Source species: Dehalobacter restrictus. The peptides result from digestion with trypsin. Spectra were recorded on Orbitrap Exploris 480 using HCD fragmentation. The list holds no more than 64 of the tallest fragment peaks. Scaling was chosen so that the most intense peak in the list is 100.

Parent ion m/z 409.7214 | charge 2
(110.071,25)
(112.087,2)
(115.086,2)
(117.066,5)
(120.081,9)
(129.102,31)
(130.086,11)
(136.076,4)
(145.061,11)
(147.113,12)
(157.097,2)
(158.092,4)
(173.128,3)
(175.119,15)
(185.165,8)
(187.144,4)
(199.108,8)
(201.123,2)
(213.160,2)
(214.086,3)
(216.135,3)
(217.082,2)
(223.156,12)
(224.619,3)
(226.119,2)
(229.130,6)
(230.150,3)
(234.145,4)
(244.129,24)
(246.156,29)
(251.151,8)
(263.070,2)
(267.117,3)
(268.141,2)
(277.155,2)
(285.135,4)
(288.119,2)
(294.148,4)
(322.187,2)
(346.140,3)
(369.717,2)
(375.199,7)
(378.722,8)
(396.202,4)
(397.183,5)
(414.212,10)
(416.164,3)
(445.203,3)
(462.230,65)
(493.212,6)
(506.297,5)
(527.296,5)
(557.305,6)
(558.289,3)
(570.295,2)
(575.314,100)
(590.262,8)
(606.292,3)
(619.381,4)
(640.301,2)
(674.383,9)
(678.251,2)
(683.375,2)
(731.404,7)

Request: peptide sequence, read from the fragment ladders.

Precursor m/z = 409.7214, charge = 2+, neutral mass = 817.428 Da.

The y ions, taken from the C-terminus, build up from water plus a proton (19.018):
y1 175.119: +156.101 = R
y2 246.156: +71.037 = A
y3 375.199: +129.043 = E
y4 462.230: +87.031 = S
y5 575.314: +113.084 = L/I
y6 674.383: +99.069 = V
y7 731.404: +57.021 = G
Subtracting the last y ion from MH+: 87.03 = S

b ions: N-terminus first, starting mass one proton (1.007):
b2 145.061: +144.054 = maybe G + S; order not shown
b3 244.129: +99.068 = V

The matched peptide reads SGVLSEAR and has a calculated mass of 817.429 Da. Telling L from I takes more than these masses.

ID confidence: very strong, 99%
Identified fragments: [(112.087, "imm. R-NH3"), (117.066, "a2"), (129.102, "internal-GV-CO"), (145.061, "b2"), (157.097, "internal-GV"), (158.092, "y1-NH3"), (173.128, "internal-LS-CO"), (175.119, "y1"), (185.165, "internal-VL-CO"), (201.123, "internal-LS"), (213.160, "internal-VL"), (216.135, "a3"), (217.082, "internal-SE"), (226.119, "b3-H2O"), (229.130, "y2-NH3"), (244.129, "b3"), (246.156, "y2"), (288.119, "internal-SEA"), (375.199, "y3"), (445.203, "y4-NH3"), (462.230, "y4"), (557.305, "y5-H2O"), (558.289, "y5-NH3"), (575.314, "y5"), (674.383, "y6"), (731.404, "y7")]